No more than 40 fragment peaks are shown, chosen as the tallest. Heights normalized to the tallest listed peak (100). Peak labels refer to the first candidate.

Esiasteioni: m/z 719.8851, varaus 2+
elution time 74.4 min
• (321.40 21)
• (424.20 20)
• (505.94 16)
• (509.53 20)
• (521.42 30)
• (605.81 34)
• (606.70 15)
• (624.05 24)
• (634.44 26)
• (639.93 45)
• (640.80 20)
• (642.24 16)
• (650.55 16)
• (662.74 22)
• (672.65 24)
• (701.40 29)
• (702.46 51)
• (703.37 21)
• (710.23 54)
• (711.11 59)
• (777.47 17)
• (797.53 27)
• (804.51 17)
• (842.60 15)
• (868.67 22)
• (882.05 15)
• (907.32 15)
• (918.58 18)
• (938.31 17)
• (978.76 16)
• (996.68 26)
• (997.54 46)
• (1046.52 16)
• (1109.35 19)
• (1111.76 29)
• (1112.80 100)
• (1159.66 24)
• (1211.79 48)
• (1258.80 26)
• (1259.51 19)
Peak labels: 521.42 (y4), 650.55 (y5 +E), 797.53 (y6 +F), 868.67 (y7 +A), 997.54 (y8 +E), 1112.80 (y9 +D), 1211.79 (y10 +V), 918.58 (b8), 1046.52 (b9 +Q), 1159.66 (b10 +L), 1258.80 (b11 +V), 711.11 (prec-H2O^2)
Suggested sequence: LNVDEAFEQLVR[Label:13C(6)] - 0.99
Mods: a heavy SILAC label on R12
Formula: C57[13C]6H101N17O21
Bond coverage: 10 of 11
Observed mass: 1437.756 Da
Residues whose order the peaks leave open: L1-N2

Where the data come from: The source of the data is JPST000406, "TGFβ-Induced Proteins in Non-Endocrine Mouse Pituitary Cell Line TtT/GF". Sample: Mus musculus. Experimental condition: strain: TtT/GF; material: cultured cells; silac mix: vehicle (light) and TGFβ (heavy); fraction: fraction 2. The sample was digested using trypsin. The instrument was LTQ Orbitrap. The fragment scans are low resolution (about ±0.5 m/z).